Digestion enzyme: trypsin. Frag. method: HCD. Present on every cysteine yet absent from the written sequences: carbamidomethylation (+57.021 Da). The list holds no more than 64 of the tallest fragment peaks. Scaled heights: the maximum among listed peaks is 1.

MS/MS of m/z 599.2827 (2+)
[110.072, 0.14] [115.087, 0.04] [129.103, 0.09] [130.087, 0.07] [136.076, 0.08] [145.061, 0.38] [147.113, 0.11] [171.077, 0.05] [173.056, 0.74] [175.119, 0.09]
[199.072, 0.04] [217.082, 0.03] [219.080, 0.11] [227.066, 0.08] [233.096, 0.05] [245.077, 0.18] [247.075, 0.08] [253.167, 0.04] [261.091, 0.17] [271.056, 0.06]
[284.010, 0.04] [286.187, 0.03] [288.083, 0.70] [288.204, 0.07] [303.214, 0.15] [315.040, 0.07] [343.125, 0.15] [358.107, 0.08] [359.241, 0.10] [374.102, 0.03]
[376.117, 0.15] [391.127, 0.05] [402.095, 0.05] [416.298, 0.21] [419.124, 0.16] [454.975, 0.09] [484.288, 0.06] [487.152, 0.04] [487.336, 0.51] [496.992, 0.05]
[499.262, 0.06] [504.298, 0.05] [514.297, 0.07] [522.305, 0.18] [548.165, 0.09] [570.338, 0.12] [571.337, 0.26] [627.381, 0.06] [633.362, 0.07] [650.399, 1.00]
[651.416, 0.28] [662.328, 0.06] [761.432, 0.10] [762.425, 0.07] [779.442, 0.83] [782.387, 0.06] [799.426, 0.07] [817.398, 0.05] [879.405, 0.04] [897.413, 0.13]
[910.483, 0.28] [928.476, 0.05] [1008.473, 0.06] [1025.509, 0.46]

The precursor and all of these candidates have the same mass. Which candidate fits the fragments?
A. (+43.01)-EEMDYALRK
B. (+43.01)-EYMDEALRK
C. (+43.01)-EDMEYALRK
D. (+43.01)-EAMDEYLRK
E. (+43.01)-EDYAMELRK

Best fit: C
Matched ions (b and y): 8 for A, 6 for B, 12 for C, 5 for D and 7 for E.

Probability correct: 0.99
Matched peaks: 147.113 (y1), 303.214 (y2), 416.298 (y3), 487.336 (y4), 650.399 (y5), 779.442 (y6), 910.483 (y7), 1025.509 (y8), 173.056 (b1), 288.083 (b2), 419.124 (b3), 548.165 (b4), 129.103 (y1-H2O), 130.087 (y1-NH3), 286.187 (y2-NH3), 761.432 (y6-H2O), 145.061 (a1), 391.127 (a3), 219.080 (int DM-CO), 233.096 (int ME-CO), 247.075 (int DM), 261.091 (int ME), 358.107 (int DME-H2O), 376.117 (int DME), 136.076 (imm. Y)